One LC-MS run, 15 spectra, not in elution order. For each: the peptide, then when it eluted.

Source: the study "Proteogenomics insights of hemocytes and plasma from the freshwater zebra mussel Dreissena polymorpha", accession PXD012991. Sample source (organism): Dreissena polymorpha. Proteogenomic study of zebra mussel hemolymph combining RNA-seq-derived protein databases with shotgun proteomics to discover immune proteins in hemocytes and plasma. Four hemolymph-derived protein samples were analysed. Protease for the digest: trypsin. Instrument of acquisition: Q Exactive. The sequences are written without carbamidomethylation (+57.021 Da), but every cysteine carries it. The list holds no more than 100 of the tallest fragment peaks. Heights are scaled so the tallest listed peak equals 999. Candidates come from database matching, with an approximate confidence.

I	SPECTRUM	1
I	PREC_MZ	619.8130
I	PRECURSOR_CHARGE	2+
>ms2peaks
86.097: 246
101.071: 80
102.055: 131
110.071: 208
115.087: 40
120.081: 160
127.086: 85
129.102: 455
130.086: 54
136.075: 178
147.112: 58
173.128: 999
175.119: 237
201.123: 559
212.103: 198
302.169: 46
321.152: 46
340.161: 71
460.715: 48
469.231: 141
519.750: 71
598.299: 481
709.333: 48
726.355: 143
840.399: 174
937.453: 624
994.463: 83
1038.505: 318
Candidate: TVTPNQPYYR
Assignment confidence: 99%
Peak assignments: 173.128 is a2 | 937.453 is y7 | 201.123 is b2 | 598.299 is y4 | 1038.505 is y8 | 175.119 is y1 | 212.103 is internal PN | 136.075 is Y immonium | 840.399 is y6 | 726.355 is y5 | 469.231 is y7(2+) | 101.071 is Q immonium | 340.161 is internal PNQ | 519.750 is y8(2+) | 709.333 is y5-NH3 | 460.715 is y7-NH3(2+) | 302.169 is b3 | 321.152 is y2-NH3
RT (min): 33.1

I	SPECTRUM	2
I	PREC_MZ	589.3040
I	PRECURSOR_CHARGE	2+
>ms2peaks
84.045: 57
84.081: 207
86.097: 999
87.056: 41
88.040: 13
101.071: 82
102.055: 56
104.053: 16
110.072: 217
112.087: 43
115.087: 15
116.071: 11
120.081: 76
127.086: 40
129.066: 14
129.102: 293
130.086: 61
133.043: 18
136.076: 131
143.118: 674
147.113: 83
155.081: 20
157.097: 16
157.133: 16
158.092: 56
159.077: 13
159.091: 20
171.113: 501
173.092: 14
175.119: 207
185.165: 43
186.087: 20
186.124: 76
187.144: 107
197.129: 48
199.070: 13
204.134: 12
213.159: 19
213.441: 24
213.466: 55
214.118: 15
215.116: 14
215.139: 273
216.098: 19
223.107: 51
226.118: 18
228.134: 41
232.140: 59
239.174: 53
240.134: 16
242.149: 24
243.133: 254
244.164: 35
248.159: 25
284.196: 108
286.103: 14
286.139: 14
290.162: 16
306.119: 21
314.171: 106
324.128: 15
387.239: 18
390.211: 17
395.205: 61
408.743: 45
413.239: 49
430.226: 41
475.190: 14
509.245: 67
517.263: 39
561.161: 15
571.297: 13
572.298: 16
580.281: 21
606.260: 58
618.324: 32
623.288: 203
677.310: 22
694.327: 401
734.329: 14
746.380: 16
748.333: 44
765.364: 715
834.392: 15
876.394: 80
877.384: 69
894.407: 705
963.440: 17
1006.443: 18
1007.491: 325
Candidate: AVIEAANNYGR
Assignment confidence: 99%
Peak assignments: 86.097 is L/I immonium | 765.364 is y7 | 894.407 is y8 | 143.118 is a2 | 171.113 is b2 | 694.327 is y6 | 1007.491 is y9 | 215.139 is internal IE-CO | 243.133 is internal IE | 175.119 is y1 | 623.288 is y5 | 136.076 is Y immonium | 284.196 is b3 | 314.171 is internal IEA | 876.394 is y8-H2O | 877.384 is y8-NH3 | 509.245 is y4 | 395.205 is y3 | 232.140 is y2 | 606.260 is y5-NH3 | 84.045 is E-H2O immonium | 158.092 is y1-NH3 | 102.055 is E immonium | 413.239 is b4 | 748.333 is y7-NH3 | 112.087 is R-NH3 immonium | 185.165 is internal VI-CO | 87.056 is N immonium | 186.087 is internal AN | 213.159 is internal VI | 215.116 is y2-NH3
RT (min): 33.3

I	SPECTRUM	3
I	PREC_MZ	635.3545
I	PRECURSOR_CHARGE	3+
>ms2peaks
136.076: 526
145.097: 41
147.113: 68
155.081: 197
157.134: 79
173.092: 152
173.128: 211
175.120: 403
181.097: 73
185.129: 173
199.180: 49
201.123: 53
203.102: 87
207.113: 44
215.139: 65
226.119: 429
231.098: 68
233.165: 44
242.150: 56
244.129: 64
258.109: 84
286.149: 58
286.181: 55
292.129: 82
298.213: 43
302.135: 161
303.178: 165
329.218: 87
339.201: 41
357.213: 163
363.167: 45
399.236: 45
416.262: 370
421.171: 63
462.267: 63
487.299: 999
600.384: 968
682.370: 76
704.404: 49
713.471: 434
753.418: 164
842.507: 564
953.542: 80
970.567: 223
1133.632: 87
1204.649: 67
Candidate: ATALLTEAYQELIALQR
Assignment confidence: 99%
Peak assignments: 487.299 is y4 | 600.384 is y5 | 842.507 is y7 | 136.076 is Y immonium | 713.471 is y6 | 226.119 is b3-H2O | 175.120 is y1 | 416.262 is y3 | 970.567 is y8 | 155.081 is b2-H2O | 185.129 is internal AL | 303.178 is y2 | 753.418 is b8-H2O | 357.213 is b4 | 302.135 is internal TEA | 173.092 is b2 | 203.102 is internal TE-CO | 1133.632 is y9 | 329.218 is a4 | 258.109 is internal QE | 292.129 is internal YQ | 953.542 is y8-NH3 | 157.134 is internal AL-CO | 231.098 is internal TE | 215.139 is internal LT | 244.129 is b3 | 421.171 is internal YQE | 286.149 is y2-NH3 | 242.150 is internal LQ | 363.167 is internal AYQ | 399.236 is y3-NH3 | 298.213 is internal ALL | 145.097 is a2 | 339.201 is b4-H2O
RT (min): 86.5

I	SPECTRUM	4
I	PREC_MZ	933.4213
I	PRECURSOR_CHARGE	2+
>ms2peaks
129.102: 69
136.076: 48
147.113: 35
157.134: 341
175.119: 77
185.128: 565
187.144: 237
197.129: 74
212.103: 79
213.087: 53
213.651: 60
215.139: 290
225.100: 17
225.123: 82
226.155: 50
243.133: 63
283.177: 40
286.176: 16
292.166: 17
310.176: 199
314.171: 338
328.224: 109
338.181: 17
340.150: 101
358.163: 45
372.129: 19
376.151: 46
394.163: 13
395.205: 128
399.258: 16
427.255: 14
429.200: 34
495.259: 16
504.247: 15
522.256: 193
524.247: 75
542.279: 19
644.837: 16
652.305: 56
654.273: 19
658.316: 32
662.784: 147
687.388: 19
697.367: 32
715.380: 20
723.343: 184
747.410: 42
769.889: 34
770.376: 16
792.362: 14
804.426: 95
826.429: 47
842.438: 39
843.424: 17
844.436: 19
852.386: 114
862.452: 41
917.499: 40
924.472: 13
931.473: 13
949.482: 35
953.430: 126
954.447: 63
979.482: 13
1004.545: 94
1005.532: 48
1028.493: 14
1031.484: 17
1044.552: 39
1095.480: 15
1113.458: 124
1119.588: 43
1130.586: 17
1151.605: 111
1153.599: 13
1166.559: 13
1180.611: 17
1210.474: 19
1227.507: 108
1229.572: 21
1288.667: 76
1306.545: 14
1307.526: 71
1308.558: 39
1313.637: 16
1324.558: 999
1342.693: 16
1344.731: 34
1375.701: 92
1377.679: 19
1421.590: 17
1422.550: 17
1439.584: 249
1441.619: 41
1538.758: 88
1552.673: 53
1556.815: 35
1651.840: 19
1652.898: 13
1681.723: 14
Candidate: ALEIDPNCTEAQEGYR
Assignment confidence: 99%
Peak assignments: 1324.558 is y11 | 185.128 is b2 | 157.134 is a2 | 314.171 is b3 | 215.139 is internal LE-CO | 1439.584 is y12 | 723.343 is y6 | 662.784 is y11(2+) | 395.205 is y3 | 953.430 is y8 | 1113.458 is y9 | 852.386 is y7 | 1227.507 is y10 | 340.150 is internal EID-H2O | 225.123 is internal LE-H2O | 212.103 is internal PN | 175.119 is y1 | 524.247 is y4 | 1307.526 is y11-NH3 | 243.133 is internal LE | 652.305 is y5 | 213.087 is internal DP | 1552.673 is y13 | 136.076 is Y immonium | 358.163 is internal EID | 1210.474 is y10-NH3 | 542.279 is b5 | 654.273 is y11-NH3(2+) | 1422.550 is y12-NH3 | 338.181 is y2 | 399.258 is a4 | 286.176 is a3 | 1681.723 is y14 | 427.255 is b4 | 1306.545 is y11-H2O
RT (min): 49.9

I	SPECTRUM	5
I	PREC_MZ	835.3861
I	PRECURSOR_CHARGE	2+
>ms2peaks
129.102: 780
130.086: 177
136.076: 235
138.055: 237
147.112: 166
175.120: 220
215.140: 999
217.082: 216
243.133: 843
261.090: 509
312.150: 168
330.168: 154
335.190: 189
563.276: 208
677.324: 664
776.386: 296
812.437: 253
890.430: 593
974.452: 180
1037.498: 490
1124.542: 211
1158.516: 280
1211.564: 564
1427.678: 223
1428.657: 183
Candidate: IESESSFNVNNNTSK
Assignment confidence: 99%
Peak assignments: 215.140 is a2 | 243.133 is b2 | 129.102 is y1-H2O | 677.324 is y6 | 890.430 is y8 | 1211.564 is y11 | 1037.498 is y9 | 776.386 is y7 | 217.082 is internal ES | 1124.542 is y10 | 563.276 is y5 | 335.190 is y3 | 130.086 is y1-NH3 | 312.150 is b3-H2O | 147.112 is y1 | 330.168 is b3
RT (min): 33.6

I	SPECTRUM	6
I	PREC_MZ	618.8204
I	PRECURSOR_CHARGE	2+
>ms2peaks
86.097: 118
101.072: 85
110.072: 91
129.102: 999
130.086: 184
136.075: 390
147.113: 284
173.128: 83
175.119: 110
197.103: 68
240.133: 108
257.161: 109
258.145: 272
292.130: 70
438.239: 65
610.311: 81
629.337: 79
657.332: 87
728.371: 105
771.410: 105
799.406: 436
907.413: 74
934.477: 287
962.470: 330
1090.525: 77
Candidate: GRESNIAAYQK
Assignment confidence: 99%
Peak assignments: 129.102 is y1-H2O | 799.406 is b8 | 136.075 is Y immonium | 962.470 is b9 | 934.477 is a9 | 147.113 is y1 | 258.145 is y2-NH3 | 130.086 is y1-NH3 | 86.097 is L/I immonium | 257.161 is y2-H2O | 728.371 is b7 | 771.410 is a8 | 657.332 is b6 | 101.072 is Q immonium | 610.311 is precursor-NH3(2+) | 629.337 is a6 | 1090.525 is b10 | 292.130 is internal YQ | 197.103 is b2-NH3 | 438.239 is y3
RT (min): 18.3

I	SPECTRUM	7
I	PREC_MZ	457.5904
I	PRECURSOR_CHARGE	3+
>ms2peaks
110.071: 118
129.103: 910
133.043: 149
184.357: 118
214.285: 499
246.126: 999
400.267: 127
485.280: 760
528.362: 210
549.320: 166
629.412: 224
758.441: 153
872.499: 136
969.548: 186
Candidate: CIKPNETKRPK
Assignment confidence: 99%
Peak assignments: 246.126 is a2 | 129.103 is y1-H2O | 485.280 is y8(2+) | 629.412 is y5 | 528.362 is y4 | 969.548 is y8 | 549.320 is y9(2+) | 758.441 is y6 | 133.043 is a1 | 872.499 is y7 | 400.267 is y3
RT (min): 8.2

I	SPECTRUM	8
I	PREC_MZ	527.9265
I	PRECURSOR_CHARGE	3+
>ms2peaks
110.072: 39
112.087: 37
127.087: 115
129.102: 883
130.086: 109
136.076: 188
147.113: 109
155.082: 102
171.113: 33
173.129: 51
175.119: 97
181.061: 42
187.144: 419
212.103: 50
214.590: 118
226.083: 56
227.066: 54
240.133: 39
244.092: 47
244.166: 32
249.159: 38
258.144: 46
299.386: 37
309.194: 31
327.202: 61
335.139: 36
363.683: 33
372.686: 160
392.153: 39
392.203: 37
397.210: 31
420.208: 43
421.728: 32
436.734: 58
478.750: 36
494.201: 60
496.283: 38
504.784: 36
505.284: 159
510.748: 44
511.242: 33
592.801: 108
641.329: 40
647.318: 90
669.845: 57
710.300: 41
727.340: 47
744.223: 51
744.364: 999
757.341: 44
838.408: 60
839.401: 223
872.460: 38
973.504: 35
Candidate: QDGPGGPTKPGTQGER
Assignment confidence: 99%
Peak assignments: 744.364 is y7 | 372.686 is y7(2+) | 592.801 is y12(2+) | 175.119 is y1 | 647.318 is y6 | 327.202 is internal PTK | 494.201 is b6-H2O | 838.408 is b9 | 436.734 is y8(2+) | 669.845 is y14(2+) | 226.083 is b2-H2O | 227.066 is b2-NH3 | 212.103 is internal GPG | 727.340 is y7-NH3 | 244.092 is b2 | 710.300 is b8 | 641.329 is y13(2+) | 872.460 is y8 | 112.087 is R-NH3 immonium | 478.750 is y9-NH3(2+) | 973.504 is y9 | 363.683 is y7-H2O(2+) | 309.194 is internal PTK-H2O
RT (min): 13.8

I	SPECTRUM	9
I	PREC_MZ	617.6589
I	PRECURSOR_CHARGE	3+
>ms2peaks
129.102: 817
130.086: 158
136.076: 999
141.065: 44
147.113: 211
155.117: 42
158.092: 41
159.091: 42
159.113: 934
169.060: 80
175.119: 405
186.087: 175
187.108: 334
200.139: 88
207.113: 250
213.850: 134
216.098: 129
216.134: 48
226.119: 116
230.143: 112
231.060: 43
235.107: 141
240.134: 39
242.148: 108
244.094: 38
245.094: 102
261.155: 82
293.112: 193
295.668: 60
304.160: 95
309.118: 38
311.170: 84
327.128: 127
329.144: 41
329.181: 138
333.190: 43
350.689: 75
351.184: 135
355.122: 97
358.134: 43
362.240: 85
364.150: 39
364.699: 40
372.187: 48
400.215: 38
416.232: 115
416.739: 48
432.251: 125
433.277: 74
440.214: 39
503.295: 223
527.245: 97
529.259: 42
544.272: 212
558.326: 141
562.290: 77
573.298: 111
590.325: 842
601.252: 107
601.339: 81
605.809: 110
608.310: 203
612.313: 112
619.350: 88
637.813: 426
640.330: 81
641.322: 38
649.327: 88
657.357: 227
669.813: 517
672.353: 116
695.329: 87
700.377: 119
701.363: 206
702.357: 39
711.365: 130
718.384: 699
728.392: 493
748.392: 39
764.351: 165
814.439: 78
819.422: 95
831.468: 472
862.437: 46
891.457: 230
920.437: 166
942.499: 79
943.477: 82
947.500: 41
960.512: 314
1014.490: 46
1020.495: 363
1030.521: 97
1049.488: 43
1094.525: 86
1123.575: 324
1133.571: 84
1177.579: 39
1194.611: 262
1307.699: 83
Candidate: KAESQLAYELQSAKER
Assignment confidence: 99%
Peak assignments: 136.076 is Y immonium | 590.325 is y5 | 718.384 is y6 | 728.392 is b7 | 831.468 is y7 | 175.119 is y1 | 1020.495 is b9 | 1123.575 is y9 | 960.512 is y8 | 1194.611 is y10 | 207.113 is internal AY-CO | 891.457 is b8 | 657.357 is b6 | 503.295 is y4 | 544.272 is b5 | 701.363 is y6-NH3 | 293.112 is internal YE | 235.107 is internal AY | 329.181 is b3 | 351.184 is y6-NH3(2+) | 711.365 is b7-NH3 | 216.098 is internal SQ | 432.251 is y3 | 700.377 is y6-H2O | 416.232 is y7(2+) | 573.298 is y5-NH3 | 242.148 is internal QL | 527.245 is b5-NH3 | 304.160 is y2 | 200.139 is b2 | 1133.571 is b10 | 311.170 is b3-H2O | 1307.699 is y11 | 943.477 is y8-NH3 | 640.330 is b6-NH3 | 942.499 is y8-H2O | 814.439 is y7-NH3 | 562.290 is y9(2+) | 350.689 is y6-H2O(2+) | 295.668 is y5(2+) | 158.092 is y1-NH3 | 364.699 is b7(2+) | 1177.579 is y10-NH3 | 364.150 is internal AYE
RT (min): 34.9

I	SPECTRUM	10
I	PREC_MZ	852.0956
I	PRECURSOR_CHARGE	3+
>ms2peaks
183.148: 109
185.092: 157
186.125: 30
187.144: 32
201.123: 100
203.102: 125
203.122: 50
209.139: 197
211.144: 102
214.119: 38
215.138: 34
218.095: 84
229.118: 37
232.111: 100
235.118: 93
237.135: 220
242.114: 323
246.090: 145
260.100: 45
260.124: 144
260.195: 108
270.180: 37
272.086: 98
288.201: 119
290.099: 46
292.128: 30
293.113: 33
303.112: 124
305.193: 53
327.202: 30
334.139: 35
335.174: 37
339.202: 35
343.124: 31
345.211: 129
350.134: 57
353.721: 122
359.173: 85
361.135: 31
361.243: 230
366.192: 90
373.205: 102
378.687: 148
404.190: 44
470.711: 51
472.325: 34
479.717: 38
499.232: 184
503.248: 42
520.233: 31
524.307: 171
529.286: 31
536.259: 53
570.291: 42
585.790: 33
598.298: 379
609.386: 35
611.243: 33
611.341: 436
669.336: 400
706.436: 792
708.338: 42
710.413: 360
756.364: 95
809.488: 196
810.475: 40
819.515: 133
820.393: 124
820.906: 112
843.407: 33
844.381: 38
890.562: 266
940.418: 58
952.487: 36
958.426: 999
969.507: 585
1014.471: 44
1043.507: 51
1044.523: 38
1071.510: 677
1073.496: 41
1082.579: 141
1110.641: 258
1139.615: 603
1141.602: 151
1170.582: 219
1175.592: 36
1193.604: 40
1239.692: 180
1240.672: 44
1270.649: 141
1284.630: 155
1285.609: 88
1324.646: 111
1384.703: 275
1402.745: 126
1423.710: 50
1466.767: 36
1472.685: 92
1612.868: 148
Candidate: HVFDVASSDLVNMGICVVSYTLK
Assignment confidence: 99%
Peak assignments: 958.426 is b9 | 1071.510 is b10 | 1139.615 is y10 | 969.507 is y8 | 611.341 is y5 | 669.336 is b6 | 598.298 is b5 | 710.413 is y6 | 1384.703 is y12 | 361.243 is y3 | 237.135 is b2 | 1170.582 is b11 | 209.139 is a2 | 809.488 is y7 | 499.232 is b4 | 524.307 is y4 | 1284.630 is b12 | 378.687 is b7(2+) | 246.090 is internal NM | 1270.649 is y11 | 1082.579 is y9 | 303.112 is internal NMG | 260.195 is y2 | 201.123 is internal DL-CO | 272.086 is internal SSD-H2O | 756.364 is b7 | 1472.685 is b14 | 366.192 is b3-H2O | 359.173 is internal CVV | 218.095 is internal NM-CO | 940.418 is b9-H2O | 536.259 is b10(2+) | 470.711 is b9-H2O(2+) | 290.099 is internal SSD | 708.338 is b13(2+) | 479.717 is b9(2+) | 214.119 is internal VN | 229.118 is internal DL | 335.174 is b6(2+) | 952.487 is y8-NH3 | 215.138 is internal TL | 843.407 is b8 | 585.790 is b11(2+) | 187.144 is internal TL-CO | 361.135 is internal ASSD | 186.125 is internal VN-CO | 327.202 is internal LVN
RT (min): 88.0

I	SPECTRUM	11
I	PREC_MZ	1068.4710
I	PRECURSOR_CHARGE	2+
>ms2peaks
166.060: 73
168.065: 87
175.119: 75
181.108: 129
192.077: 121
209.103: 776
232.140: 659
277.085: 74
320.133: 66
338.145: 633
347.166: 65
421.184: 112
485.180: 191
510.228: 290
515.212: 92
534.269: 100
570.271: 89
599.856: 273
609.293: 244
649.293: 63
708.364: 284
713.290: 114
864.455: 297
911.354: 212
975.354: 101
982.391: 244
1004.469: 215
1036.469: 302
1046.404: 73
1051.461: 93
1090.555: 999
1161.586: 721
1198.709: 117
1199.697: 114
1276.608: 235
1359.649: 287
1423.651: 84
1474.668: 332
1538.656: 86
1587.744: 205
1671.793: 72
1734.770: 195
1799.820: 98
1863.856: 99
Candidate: AHEM[Oxidation]IDM[Oxidation]DAPEGVVVYDGR
Assignment confidence: 99%
Peak assignments: 1090.555 is y10 | 209.103 is b2 | 1161.586 is y11 | 232.140 is y2 | 338.145 is b3 | 1474.668 is y14-CH4SO | 1036.469 is precursor-CH4SO(2+) | 864.455 is y8 | 510.228 is y4 | 1359.649 is y13-CH4SO | 708.364 is y6 | 609.293 is y5 | 982.391 is b9-CH4SO | 1276.608 is y12 | 911.354 is b8-CH4SO | 485.180 is b4 | 181.108 is a2 | 713.290 is b6 | 421.184 is b4-CH4SO | 975.354 is b8 | 534.269 is b5-CH4SO | 1423.651 is y13 | 175.119 is y1 | 277.085 is internal EM[Oxidation] | 320.133 is b3-H2O | 347.166 is y3 | 649.293 is b6-CH4SO
RT (min): 47.0

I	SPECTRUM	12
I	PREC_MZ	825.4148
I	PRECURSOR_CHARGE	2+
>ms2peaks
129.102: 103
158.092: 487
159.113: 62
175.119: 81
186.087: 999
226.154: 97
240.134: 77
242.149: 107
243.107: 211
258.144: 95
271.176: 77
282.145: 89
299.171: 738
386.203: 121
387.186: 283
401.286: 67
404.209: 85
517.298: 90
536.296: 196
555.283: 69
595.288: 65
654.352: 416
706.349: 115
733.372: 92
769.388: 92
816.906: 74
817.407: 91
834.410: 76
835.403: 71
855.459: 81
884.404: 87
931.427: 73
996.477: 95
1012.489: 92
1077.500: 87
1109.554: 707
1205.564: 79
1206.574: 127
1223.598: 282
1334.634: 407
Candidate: NAIQNPKDDHLQEK
Assignment confidence: 99%
Peak assignments: 186.087 is b2 | 299.171 is b3 | 1109.554 is y9 | 158.092 is a2 | 654.352 is y5 | 1334.634 is y11-NH3 | 387.186 is y3-NH3 | 1223.598 is y10 | 243.107 is internal QN | 1206.574 is y10-NH3 | 386.203 is y3-H2O | 706.349 is internal PKDDHL | 242.149 is internal IQ | 129.102 is y1-H2O | 226.154 is internal PK | 996.477 is b9 | 258.144 is y2-H2O | 769.388 is y6 | 1012.489 is y8 | 817.407 is precursor-NH3(2+) M+1 | 517.298 is y4 | 282.145 is b3-NH3 | 884.404 is y7 | 404.209 is y3 | 271.176 is a3 | 816.906 is precursor-NH3(2+) | 555.283 is y9(2+)
RT (min): 18.8

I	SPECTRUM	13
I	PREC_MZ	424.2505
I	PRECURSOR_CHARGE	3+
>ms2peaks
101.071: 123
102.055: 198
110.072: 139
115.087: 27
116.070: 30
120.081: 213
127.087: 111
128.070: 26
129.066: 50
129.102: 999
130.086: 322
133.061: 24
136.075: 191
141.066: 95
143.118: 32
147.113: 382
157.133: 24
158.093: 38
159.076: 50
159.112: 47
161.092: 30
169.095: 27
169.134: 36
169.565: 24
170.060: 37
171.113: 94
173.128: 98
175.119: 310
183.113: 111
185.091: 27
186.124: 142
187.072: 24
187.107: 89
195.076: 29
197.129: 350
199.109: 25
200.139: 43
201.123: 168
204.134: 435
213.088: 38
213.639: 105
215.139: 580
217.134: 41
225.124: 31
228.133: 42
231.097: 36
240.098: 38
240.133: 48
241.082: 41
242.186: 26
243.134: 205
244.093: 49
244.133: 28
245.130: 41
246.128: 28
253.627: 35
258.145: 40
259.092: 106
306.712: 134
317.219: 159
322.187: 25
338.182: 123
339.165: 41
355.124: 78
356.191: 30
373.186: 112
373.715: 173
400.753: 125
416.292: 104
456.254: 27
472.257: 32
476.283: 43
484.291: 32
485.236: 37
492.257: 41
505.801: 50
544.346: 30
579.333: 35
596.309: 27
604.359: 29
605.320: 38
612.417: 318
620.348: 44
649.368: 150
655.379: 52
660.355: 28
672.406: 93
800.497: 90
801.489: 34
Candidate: LEEVKQQVLGK
Assignment confidence: 99%
Peak assignments: 129.102 is y1-H2O | 215.139 is a2 | 204.134 is y2 | 147.113 is y1 | 130.086 is y1-NH3 | 243.134 is b2 | 102.055 is E immonium | 317.219 is y3 | 186.124 is y2-H2O | 400.753 is y7(2+) | 101.071 is Q immonium | 416.292 is y4 | 672.406 is y6 | 800.497 is y7 | 187.107 is y2-NH3 | 655.379 is y6-NH3 | 505.801 is y9-H2O(2+) | 159.112 is y3(2+) | 579.333 is y10(2+) | 484.291 is internal VKQQ | 225.124 is b2-H2O | 356.191 is internal QQV | 544.346 is y5
RT (min): 29.9

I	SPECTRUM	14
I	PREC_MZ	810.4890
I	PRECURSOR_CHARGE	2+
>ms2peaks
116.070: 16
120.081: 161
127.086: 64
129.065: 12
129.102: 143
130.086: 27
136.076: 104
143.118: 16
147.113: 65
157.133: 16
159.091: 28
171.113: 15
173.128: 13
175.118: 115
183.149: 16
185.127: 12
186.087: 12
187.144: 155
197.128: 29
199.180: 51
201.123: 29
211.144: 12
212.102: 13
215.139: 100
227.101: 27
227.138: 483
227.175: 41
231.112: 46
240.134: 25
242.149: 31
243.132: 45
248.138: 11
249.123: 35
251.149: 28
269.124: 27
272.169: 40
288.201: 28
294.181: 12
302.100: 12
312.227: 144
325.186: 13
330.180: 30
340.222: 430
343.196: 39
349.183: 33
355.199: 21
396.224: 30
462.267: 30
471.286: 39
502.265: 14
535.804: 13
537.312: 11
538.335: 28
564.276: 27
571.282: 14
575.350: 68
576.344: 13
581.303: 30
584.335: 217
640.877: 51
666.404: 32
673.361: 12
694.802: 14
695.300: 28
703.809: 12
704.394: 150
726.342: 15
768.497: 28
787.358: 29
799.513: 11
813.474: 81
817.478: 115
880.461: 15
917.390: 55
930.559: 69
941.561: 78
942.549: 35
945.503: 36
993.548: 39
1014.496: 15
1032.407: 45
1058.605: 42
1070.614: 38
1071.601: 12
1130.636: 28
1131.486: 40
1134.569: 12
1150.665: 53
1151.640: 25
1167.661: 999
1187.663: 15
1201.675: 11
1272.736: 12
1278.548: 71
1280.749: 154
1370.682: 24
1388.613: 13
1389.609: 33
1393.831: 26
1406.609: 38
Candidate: [Acetyl]-ALIIPEKFQHILR
Assignment confidence: 99%
Peak assignments: 1167.661 is y9 | 227.138 is b2 | 340.222 is b3 | 584.335 is y9(2+) | 120.081 is F immonium | 1280.749 is y10 | 312.227 is a3 | 175.118 is y1 | 813.474 is y6 | 941.561 is y7 | 199.180 is internal LI-CO | 640.877 is y10(2+) | 227.175 is internal LI | 471.286 is y7(2+) | 1070.614 is y8 | 666.404 is y5 | 251.149 is internal HI | 288.201 is y2 | 227.101 is internal PE | 1393.831 is y11 | 355.199 is internal PEK | 183.149 is internal IP-CO | 502.265 is internal PEKF | 535.804 is y8(2+) | 211.144 is internal IP | 1201.675 is b10-H2O
RT (min): 77.4

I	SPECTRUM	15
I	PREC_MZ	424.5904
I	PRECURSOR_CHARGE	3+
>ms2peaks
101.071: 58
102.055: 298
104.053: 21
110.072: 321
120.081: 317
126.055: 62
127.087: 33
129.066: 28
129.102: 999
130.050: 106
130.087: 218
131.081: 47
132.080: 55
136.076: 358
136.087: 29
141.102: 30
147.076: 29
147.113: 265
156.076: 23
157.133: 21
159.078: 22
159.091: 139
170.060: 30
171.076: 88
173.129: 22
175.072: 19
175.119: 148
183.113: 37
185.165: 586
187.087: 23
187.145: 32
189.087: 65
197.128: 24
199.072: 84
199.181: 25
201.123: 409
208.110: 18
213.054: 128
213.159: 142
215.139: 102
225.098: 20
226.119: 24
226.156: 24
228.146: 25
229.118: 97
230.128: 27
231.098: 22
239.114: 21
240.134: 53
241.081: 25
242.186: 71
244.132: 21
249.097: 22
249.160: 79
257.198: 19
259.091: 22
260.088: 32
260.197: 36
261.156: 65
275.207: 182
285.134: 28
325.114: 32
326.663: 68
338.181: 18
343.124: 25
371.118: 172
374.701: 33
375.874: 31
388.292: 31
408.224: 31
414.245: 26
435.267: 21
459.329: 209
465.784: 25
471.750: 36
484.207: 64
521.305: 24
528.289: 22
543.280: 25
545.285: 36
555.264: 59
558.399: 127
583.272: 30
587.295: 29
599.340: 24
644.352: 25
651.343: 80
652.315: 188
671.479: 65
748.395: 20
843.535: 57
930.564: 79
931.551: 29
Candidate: LVESGDLVAIKK
Assignment confidence: 99%
Peak assignments: 129.102 is y1-H2O | 185.165 is a2 | 102.055 is E immonium | 147.113 is y1 | 130.087 is y1-NH3 | 459.329 is y4 | 275.207 is y2 | 213.159 is b2 | 558.399 is y5 | 930.564 is y9 | 671.479 is y6 | 843.535 is y8 | 260.088 is internal SGD | 388.292 is y3 | 583.272 is b6-H2O | 465.784 is y9(2+) | 521.305 is y10-H2O(2+) | 257.198 is y2-H2O
RT (min): 40.2